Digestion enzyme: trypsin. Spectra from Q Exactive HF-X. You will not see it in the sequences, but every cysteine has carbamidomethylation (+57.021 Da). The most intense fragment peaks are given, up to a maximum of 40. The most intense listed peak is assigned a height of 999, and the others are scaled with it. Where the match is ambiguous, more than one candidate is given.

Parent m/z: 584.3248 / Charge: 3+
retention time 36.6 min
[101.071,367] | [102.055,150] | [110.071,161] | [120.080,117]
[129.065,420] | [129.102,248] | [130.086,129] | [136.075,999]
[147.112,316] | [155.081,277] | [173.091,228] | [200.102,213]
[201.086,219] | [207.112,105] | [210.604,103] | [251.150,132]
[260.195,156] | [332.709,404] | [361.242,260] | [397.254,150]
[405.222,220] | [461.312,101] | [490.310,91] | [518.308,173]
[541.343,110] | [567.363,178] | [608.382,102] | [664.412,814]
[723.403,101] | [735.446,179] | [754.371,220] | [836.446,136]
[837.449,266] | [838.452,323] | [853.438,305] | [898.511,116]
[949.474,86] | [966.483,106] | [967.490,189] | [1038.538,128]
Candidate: DGENKPLVYAPGLHLK
Match probability: 90%
PTMs: none
Molecular formula: C80H127N21O23
Theoretical neutral mass: 1749.9414 Da
Error: +6.4 ppm
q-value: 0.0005
Precursor neutral mass: 1749.953 Da
Labelled peaks: 102.055 = E immonium; 110.071 = H immonium; 129.102 = y1-H2O+; 130.086 = y1-NH3+; 136.075 = Y immonium; 147.112 = y1+; 155.081 = int. PG; 251.150 = int. LH; 260.195 = y2+; 332.709 = y6++; 397.254 = y3+; 405.222 = int. PGLH; 518.308 = int. PGLHL; 567.363 = y5+; 664.412 = y6+; 735.446 = y7+; 754.371 = b7+; 853.438 = b8+; 898.511 = y8+